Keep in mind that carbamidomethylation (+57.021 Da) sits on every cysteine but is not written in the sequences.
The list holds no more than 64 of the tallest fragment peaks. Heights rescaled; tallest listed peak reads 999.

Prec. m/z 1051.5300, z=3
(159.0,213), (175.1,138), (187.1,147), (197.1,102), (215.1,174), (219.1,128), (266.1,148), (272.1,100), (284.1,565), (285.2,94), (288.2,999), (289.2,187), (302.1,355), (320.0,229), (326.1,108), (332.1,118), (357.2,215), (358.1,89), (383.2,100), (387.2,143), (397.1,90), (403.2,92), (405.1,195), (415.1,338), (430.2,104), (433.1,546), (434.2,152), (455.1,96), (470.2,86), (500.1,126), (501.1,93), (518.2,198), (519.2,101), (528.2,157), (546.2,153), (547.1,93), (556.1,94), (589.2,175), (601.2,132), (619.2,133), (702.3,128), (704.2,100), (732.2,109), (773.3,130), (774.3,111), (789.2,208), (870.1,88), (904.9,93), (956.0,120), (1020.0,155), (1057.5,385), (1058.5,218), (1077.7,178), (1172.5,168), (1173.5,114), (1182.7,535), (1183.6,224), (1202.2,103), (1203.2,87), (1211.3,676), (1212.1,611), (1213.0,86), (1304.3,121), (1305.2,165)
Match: ITSMLWGPLDETIITGHDN(deam)GNIAIWDIR
Assignment confidence: 0.90
Other candidates: ITSMLWGPLDETIITGHDNGN(deam)IAIWDIR (0.05)
Theoretical neutral mass: 3151.5648 Da | Precursor error: +1.1 ppm | Backbone bonds with an ion: 17 of 27 | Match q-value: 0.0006 | Protein match: Eukaryotic translation initiation factor 3 subunit I (eIF3i, O02195) | Location: 150-177
Fragment matches for the leading candidate:
m/z 288.2: y2
m/z 1211.3: y22++
m/z 284.1: b3-H2O
m/z 433.1: b4
m/z 1182.7: y21++
m/z 1057.5: y9
m/z 302.1: b3
m/z 415.1: b4-H2O
m/z 1058.5: y9 iso1
m/z 159.0: imm W
m/z 518.2: a5
m/z 405.1: a4
m/z 1077.7: y19++
m/z 589.2: y4
m/z 215.1: b2
m/z 1172.5: y10
m/z 528.2: b5-H2O or y14+++
m/z 1020.0: y18++
m/z 546.2: b5
m/z 434.2: b4 iso1
m/z 187.1: a2
m/z 387.2: y6++
m/z 175.1: y1
m/z 773.3: y6
m/z 702.3: y5
m/z 1304.3: y23++
m/z 1173.5: y10 iso1
m/z 732.2: b6
m/z 1202.2: y22-H2O++
m/z 197.1: b2-H2O
m/z 904.9: y16++
m/z 403.2: y3

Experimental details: The study covers Drosophila melanogaster and Homo sapiens. Sample conditions: strain: S2. Proteolytic enzyme: trypsin. Instrument | Orbitrap Fusion. Fragment m/z values are accurate only to about 0.5.